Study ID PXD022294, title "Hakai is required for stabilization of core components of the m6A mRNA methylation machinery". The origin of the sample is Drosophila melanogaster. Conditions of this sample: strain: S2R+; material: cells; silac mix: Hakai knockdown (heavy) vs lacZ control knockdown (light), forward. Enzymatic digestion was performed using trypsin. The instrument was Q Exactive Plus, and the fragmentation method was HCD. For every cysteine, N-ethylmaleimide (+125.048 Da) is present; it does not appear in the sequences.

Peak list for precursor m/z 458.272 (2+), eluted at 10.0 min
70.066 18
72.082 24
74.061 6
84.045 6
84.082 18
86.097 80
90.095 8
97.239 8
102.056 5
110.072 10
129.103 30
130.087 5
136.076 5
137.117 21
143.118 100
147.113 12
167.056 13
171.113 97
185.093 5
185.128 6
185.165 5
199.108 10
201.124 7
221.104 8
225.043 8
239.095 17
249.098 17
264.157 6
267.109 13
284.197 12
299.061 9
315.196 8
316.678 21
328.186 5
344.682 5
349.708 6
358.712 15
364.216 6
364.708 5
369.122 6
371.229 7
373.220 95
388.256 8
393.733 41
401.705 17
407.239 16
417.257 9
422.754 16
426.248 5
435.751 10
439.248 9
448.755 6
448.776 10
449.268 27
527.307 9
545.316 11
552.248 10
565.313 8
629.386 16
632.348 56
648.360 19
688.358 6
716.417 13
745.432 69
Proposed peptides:
1. AVLSQNRK (confident)
PTMs: none
Formula: C38H70N14O12
Matched intensity: 63%
Bond coverage: 6 of 7
Residues whose order the peaks leave open: N6-R7
Ions assigned:
72.082,imm. V
84.045,imm. Q-17
84.082,imm. K-17
86.097,imm. L/I
129.103,y1-18
130.087,y1-17
143.118,a2
147.113,y1
171.113,b2
201.124,int(LS)
284.197,b3
316.678,y5^2+
364.216,y6-18^2+
364.708,y6-17^2+
371.229,b4
373.220,y6^2+
417.257,y3
422.754,y7^2+
449.268,p-18^2+
527.307,y4-18
545.316,y4
632.348,y5
745.432,y6